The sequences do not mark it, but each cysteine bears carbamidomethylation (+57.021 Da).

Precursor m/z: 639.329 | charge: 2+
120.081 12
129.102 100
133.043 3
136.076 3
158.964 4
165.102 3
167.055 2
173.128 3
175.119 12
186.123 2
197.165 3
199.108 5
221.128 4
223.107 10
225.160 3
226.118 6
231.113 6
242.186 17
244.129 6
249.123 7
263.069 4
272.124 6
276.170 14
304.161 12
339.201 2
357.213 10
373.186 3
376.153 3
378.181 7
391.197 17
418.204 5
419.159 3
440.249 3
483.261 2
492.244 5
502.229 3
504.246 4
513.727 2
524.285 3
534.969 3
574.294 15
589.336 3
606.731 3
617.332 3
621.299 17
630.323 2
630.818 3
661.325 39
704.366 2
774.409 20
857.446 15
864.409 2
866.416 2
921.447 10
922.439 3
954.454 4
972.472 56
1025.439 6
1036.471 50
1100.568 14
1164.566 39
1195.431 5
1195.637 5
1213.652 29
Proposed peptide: LKDM[Oxidation]LSGVNER, 0.99
Modifications: oxidation on M4
Monoisotopic mass: 1276.6445 Da
Cleavages seen: 9 of 10
Stretches of unproven order: G7-V8
Ion assignments:
y1+	175.12
b2-NH3+	225.16
int(SGV-H2O)	226.12
b2+	242.19
int(SGV)	244.13
y2+	304.16
b3-H2O+	339.20
b3+	357.21
int(DM[Oxidation]L)	376.15
y3+	418.20
b4-CH4SO+	440.25
b4+	504.25
y5+	574.29
a5+	589.34
b5+	617.33
precursor-H2O++	630.32
precursor-NH3++	630.82
y6+	661.33
b6+	704.37
y7+	774.41
y8-CH4SO+	857.45
y8+	921.45
y9-CH4SO+	972.47
y9+	1036.47
y10-CH4SO+	1100.57
y10+	1164.57

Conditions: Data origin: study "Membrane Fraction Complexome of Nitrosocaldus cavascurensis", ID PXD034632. The sample was obtained from Candidatus Nitrosocaldus cavascurensis. Conditions of this sample: material: cell membrane fraction; medium: freshwater medium with 1 mM ammonium chloride and 1 mM pyruvate; setting: bioreactor batch culture at 68 °C, pH 7.0; extract: n-dodecyl-beta-D-maltoside solubilized membrane proteins, blue-native PAGE gel bands. Proteolytic enzyme: trypsin. Acquisition was done on Q Exactive HF. These are deconvoluted peaks, so an ion of higher charge, the precursor included, can appear at its 1+ m/z.